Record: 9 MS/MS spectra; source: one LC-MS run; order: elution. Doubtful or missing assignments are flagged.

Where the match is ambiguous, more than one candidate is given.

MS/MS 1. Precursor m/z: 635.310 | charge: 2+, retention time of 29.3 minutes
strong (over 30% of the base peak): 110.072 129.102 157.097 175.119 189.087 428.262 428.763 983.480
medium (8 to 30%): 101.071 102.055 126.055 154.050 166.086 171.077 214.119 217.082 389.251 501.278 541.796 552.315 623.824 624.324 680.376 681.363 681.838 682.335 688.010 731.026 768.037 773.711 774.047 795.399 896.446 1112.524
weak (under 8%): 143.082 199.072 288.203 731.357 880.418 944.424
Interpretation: GVESTDQYTLR at M+1
Match probability: 99%
Competing matches: none found
Elemental formula: C53H85N15O21; Calculated mass: 1267.6044 Da; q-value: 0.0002
Labelled peaks:
  129.102 a2
  157.097 b2
  175.119 y1
  983.480 y8
  680.376 y5
  102.055 E immonium
  795.399 y6
  1112.524 y9
  101.071 Q immonium
  896.446 y7
  552.315 y4
  389.251 y3
  288.203 y2

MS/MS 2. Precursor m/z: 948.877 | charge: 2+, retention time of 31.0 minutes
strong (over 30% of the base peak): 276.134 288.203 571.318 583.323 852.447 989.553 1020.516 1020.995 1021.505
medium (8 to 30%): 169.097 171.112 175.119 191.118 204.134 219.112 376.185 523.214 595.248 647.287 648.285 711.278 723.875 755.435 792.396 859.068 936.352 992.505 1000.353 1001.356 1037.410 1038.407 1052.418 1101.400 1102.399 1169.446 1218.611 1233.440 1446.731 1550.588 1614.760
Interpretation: FAGATNTMTC(cam)EGMM(ox)GDGK at M+2
Match probability: 80%
Competing matches: FAGATNTMTC(cam)EGM(ox)MGDGK at M+2 (prob. 5%); something unlisted (prob. 15%)
These differ only in where the modification sits.
Labelled peaks, taking the likeliest candidate:
  276.134 b3
  219.112 b2
  1102.399 y10 iso1
  376.185 y4
  1101.400 y10
  204.134 y2
  191.118 a2
  1038.407 b10-NH3
  711.278 y7
  1001.356 y9 iso1
  523.214 y5
  1037.410 b10-H2O
  936.352 y9-CH4SO
  1000.353 y9

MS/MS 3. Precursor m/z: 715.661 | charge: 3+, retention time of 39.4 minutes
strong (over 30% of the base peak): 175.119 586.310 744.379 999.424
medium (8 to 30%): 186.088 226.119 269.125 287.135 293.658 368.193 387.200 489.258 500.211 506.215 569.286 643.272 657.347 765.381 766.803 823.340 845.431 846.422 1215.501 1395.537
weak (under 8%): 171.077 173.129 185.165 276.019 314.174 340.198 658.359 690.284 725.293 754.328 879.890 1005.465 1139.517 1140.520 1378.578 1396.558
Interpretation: GGATVLLHDC(cam)DC(cam)TSAPGAWR at M+1
Match probability: 99%
Competing matches: none found
Elemental formula: C89H138N28O30S2; Calculated mass: 2142.9575 Da; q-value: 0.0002
Labelled peaks:
  586.310 y5
  744.379 y7
  175.119 y1
  293.658 y5++
  657.347 y6
  845.431 y8
  269.125 b4-H2O
  186.088 b3
  489.258 y4
  766.803 y13++
  368.193 b5-H2O
  1395.537 y12
  569.286 y5-NH3
  226.119 internal-APG
  823.340 y14++
  287.135 b4
  1140.520 b11 iso1
  879.890 y15++
  1005.465 y9
  1139.517 b11

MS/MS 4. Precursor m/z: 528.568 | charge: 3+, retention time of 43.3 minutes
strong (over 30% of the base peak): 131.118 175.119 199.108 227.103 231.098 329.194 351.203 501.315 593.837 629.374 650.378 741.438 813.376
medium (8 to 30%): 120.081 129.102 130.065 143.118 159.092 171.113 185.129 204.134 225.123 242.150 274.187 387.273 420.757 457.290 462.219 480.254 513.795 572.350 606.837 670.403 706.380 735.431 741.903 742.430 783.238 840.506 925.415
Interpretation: LDLSGDEATGANIVR with an iron(III) ion in place of three protons (+52.911 Da) (unlocalised)
Match probability: 90%
Competing matches: none found
Labelled peaks:
  629.374 y6
  175.119 y1
  501.315 y4
  274.187 y2
  572.350 y5
  783.238 b7
  387.273 y3

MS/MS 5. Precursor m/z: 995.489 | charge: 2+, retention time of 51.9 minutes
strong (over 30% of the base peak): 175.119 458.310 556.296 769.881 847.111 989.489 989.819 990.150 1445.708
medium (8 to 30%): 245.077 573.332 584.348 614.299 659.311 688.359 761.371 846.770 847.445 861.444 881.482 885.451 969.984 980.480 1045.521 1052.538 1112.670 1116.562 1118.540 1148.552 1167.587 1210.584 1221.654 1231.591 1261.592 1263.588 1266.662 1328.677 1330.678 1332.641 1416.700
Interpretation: ALDEMVVDGM(ox)ATALPFHR at M+1
Match probability: 75%
Competing matches: something unlisted (prob. 25%)
Labelled peaks:
  175.119 y1
  556.296 y4
  1231.591 y11
  1266.662 y12-CH4SO
  1167.587 y11-CH4SO
  1330.678 y12
  1116.562 y10
  659.311 b6

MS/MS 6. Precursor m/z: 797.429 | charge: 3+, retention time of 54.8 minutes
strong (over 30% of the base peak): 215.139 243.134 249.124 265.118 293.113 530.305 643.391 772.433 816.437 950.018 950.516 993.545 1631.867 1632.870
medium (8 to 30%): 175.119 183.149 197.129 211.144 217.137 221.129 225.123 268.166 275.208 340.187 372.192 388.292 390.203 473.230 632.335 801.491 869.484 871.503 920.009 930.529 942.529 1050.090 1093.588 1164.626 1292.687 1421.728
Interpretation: ELFTPGLPLEQAYENEAVLKK at M+1
Match probability: 99%
Competing matches: none found
Elemental formula: C110H173N25O34; Calculated mass: 2388.2577 Da; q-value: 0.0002
Labelled peaks:
  215.139 a2
  950.516 y17++ iso1
  816.437 y14++
  950.018 y17++
  243.134 b2
  1632.870 y14 iso1
  249.124 internal-FT
  265.118 internal-YE-CO
  1631.867 y14
  293.113 internal-YE
  1093.588 y9
  268.166 internal-PGL
  221.129 internal-FT-CO
  1164.626 y10
  275.208 y2
  388.292 y3
  372.192 b3-H2O
  1292.687 y11
  340.187 internal-PLE
  183.149 internal-LP-CO
  930.529 y8
  211.144 internal-LP
  390.203 b3
  1421.728 y12
  225.123 b2-H2O
  801.491 y7

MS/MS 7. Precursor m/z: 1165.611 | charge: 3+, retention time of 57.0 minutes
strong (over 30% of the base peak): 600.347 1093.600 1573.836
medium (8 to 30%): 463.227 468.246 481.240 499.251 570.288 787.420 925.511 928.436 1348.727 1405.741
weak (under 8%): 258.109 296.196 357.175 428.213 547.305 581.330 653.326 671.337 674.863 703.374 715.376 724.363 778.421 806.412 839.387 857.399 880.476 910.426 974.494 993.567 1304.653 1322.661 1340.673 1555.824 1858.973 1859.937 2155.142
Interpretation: AADVAAATADAPTTLPVVGDIPAGPGTPAPLDPGTAVR at M+1
Match probability: 90%
Competing matches: none found
Elemental formula: C153H249N41O52; Calculated mass: 3492.8100 Da; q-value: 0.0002
Labelled peaks:
  600.347 y6
  1573.836 y17
  1093.600 y11
  787.420 y17++
  925.511 y9
  468.246 internal-PVVGD
  1348.727 y14
  499.251 b6
  928.436 b11
  570.288 b7
  481.240 b6-H2O
  1405.741 y15
  653.326 b8-H2O
  581.330 internal-PVVGDI
  671.337 b8
  1322.661 b15-H2O
  857.399 b10
  724.363 b9-H2O
  428.213 b5
  910.426 b11-H2O
  1340.673 b15
  703.374 y15++
  1555.824 y17-H2O
  357.175 b4
  674.863 y14++
  778.421 y17-H2O++
  715.376 y7
  1858.973 y20
  839.387 b10-H2O
  296.196 internal-PVV
  547.305 y11++
  258.109 b3

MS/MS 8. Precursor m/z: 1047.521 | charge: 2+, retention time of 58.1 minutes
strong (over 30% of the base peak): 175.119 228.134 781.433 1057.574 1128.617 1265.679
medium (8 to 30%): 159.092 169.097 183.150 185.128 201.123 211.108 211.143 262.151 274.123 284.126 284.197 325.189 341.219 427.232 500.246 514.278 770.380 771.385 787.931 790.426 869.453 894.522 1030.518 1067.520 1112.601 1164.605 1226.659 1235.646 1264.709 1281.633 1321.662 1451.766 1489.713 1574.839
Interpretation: unassigned

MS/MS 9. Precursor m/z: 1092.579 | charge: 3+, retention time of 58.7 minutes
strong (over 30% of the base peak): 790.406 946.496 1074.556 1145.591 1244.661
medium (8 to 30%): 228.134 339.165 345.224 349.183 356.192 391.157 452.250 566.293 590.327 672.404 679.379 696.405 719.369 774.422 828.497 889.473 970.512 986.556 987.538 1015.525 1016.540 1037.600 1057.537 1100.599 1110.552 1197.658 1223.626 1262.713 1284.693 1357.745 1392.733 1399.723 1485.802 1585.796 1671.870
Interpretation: AFGDVPLNLEYKLEVWDSPNSAGVVIDAVR at M+2
Match probability: 85%
Competing matches: something unlisted (prob. 15%)
Elemental formula: C149H229N37O46; Calculated mass: 3272.6717 Da; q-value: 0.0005
Labelled peaks:
  1197.658 y12
  1284.693 y13
  590.327 y12-H2O++
  828.497 y8
  391.157 b4
  1100.599 y11
  1399.723 y14
  1392.733 y25++
  1585.796 y15
  345.224 y3
  228.134 internal-AGV
  986.556 y10
  1671.870 b15-NH3
  672.404 y6

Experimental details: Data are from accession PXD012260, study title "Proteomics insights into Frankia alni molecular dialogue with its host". Species: Frankia alni ACN14a. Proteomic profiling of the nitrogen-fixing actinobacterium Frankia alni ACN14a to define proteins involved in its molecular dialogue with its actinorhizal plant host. Sample conditions: strain: ACN14a. For digestion, trypsin was used. Instrument | Q Exactive.